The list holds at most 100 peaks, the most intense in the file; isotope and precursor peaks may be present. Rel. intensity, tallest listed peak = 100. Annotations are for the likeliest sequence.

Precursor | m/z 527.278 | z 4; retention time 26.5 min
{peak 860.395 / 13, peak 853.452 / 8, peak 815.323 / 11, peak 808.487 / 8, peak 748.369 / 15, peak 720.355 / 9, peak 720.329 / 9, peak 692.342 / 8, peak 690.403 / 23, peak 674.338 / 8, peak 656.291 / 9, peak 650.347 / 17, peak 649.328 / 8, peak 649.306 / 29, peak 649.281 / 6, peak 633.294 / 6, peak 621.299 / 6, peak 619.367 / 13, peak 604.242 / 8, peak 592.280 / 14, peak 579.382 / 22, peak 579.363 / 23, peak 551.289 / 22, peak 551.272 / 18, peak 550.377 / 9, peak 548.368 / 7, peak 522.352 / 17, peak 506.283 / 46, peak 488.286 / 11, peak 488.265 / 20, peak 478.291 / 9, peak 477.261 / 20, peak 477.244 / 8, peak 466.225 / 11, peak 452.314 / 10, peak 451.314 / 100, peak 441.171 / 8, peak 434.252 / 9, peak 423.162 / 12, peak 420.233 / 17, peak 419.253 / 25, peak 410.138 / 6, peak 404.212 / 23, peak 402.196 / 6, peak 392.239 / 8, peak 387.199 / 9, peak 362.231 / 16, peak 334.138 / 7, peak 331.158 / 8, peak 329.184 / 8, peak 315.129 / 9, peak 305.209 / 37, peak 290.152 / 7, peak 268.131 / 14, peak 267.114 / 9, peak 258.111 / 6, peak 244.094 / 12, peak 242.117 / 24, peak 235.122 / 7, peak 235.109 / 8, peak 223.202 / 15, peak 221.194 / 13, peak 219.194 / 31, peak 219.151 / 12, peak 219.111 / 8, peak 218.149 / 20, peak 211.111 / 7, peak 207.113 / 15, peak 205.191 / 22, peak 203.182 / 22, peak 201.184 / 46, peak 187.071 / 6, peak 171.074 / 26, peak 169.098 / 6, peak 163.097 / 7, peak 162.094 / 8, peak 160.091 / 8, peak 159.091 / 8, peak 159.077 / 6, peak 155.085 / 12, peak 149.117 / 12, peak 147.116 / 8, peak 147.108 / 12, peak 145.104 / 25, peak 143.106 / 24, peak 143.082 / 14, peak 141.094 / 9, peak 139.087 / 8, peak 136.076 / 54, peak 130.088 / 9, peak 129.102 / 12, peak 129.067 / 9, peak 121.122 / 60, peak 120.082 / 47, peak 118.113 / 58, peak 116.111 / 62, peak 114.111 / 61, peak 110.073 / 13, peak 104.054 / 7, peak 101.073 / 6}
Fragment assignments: 451.314 y1 +K[iTRAQ8plex], 550.377 y2 +V, 419.253 b1 +[iTRAQ8plex]-N, 506.283 b2 +S, 619.367 b3 +I, 690.403 b4 +A, 478.291 a2, 315.129 internal DQA, 410.138 internal YMD, 104.054 immonium M, 136.076 immonium Y, 305.209 whole tag, 114.111 reporter, 116.111 reporter, 118.113 reporter, 121.122 reporter, 452.314 y1 isotope
Peptide: [iTRAQ8plex]-NSIAYMDQASGNVK[iTRAQ8plex] (prob. 99%)
Molecular formula: C76[13C]14H148N24[15N]2O29S
Theoretical neutral mass: 2105.1037 Da
Matched intensity: 35%
Bonds covered: 6 of 13
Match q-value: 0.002
From protein: Collagen type III alpha 1 chain (COL3A1, A0ABI7YMF6)
Residues: 1379-1392
Organism: Felis catus

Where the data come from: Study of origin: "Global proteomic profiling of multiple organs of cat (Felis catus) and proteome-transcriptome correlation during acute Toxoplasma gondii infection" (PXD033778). The sample derives from Felis catus. Experimental condition: time: 7 days post-infection. Proteins were subjected to digestion with trypsin. For these measurements the instrument was TripleTOF 5600.